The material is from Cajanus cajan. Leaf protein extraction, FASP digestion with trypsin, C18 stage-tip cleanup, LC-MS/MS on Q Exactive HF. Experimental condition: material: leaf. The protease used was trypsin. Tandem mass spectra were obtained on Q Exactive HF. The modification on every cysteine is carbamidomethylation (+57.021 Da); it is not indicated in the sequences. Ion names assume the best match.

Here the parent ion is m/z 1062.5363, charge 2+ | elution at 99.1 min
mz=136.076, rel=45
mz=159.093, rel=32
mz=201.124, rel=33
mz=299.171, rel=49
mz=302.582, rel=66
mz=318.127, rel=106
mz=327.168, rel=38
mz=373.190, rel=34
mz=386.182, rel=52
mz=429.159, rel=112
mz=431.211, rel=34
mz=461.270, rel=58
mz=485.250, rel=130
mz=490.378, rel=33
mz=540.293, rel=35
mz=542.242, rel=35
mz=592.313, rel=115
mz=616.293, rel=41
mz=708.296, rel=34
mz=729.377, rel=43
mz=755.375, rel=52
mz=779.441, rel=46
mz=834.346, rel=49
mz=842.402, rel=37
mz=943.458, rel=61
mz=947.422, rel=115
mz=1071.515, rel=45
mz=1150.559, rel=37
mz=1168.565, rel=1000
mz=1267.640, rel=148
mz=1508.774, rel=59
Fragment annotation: 136.076 (Y immonium), 159.093 (W immonium), 201.124 (int. SI), 299.171 (b3+), 318.127 (int. WM), 327.168 (int. PGAT), 373.190 (int. MLQ), 386.182 (int. AQW), 431.211 (int. WML), 461.270 (y5+), 485.250 (b4+), 592.313 (y6+), 616.293 (b5+), 729.377 (b6+), 755.375 (y7+), 842.402 (y8+), 943.458 (y9+), 1071.515 (y11+), 1150.559 (y12-H2O+), 1168.565 (y12+), 1267.640 (y13+), 1508.774 (y15+)
Best hit: VAQWMLQVPGATSYMGSIGK
Match probability: 99%
Mods: none | Formula: C95H150N24O27S2 | Monoisotopic mass: 2123.0544 Da | Error: +1.7 ppm | Intensity explained: 81% | Protein match: Adenosine kinase (KK1_010124, A0A151TV12) | Protein's organism: Cajanus cajan